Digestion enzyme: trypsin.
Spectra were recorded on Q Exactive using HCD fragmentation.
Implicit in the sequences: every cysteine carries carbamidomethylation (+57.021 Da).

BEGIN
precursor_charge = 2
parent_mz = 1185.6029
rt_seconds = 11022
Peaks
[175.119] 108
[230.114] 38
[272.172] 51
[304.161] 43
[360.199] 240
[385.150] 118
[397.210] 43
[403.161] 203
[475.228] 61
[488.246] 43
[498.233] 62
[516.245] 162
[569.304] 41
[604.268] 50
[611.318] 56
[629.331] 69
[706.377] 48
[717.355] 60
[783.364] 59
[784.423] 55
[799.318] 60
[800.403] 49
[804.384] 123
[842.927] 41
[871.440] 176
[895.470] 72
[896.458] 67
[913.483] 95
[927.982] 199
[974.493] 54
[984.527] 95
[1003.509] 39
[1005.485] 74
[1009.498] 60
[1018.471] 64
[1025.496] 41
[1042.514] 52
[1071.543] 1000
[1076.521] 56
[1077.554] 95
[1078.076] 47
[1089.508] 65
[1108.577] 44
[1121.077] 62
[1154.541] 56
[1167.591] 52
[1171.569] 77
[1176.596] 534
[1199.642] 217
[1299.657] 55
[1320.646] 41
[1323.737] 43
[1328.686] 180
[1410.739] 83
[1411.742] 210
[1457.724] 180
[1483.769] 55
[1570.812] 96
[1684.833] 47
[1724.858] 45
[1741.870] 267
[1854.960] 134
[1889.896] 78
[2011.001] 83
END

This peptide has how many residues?
Length: 21 residues.

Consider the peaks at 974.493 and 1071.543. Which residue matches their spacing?
Gap of 97.050 observed, consistent with residue mass 97.053 for proline (P).

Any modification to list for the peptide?
Negative.

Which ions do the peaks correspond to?
175.12 y1, 360.20 y3, 385.15 b3-H2O, 403.16 b3, 475.23 y4, 498.23 b4-H2O, 516.25 b4, 604.27 y5, 611.32 b5-H2O, 629.33 b5, 717.36 y6, 783.36 b7-NH3, 800.40 b7, 804.38 y7, 842.93 y15++, 871.44 y16++, 895.47 b8-H2O, 896.46 b8-NH3, 913.48 b8, 927.98 y17++, 974.49 y9, 984.53 y18++, 1025.50 b9-NH3, 1042.51 b9, 1071.54 y10, 1077.55 y19++, 1121.08 y20++, 1154.54 b10-NH3, 1171.57 b10, 1176.60 prec-H2O++, 1199.64 y11, 1299.66 b11, 1328.69 y12, 1457.72 y13, 1570.81 y14, 1684.83 y15, 1724.86 y16-NH3, 1741.87 y16, 1854.96 y17, 2011.00 b18

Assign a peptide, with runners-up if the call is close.
ESWILGNLEEKPGLSIEDNAR - very strong

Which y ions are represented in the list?
y1, y3, y4, y5, y6, y7, y9, y10, y11, y12, y13, y14, y15, y16, y17, y18, y19 and y20.

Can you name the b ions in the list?
b3, b4, b5, b7, b8, b9, b10, b11 and b18.

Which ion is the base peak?
Peak m/z 1071.543 -> y10: the last 10 residues (PGLSIEDNAR), charge 1+.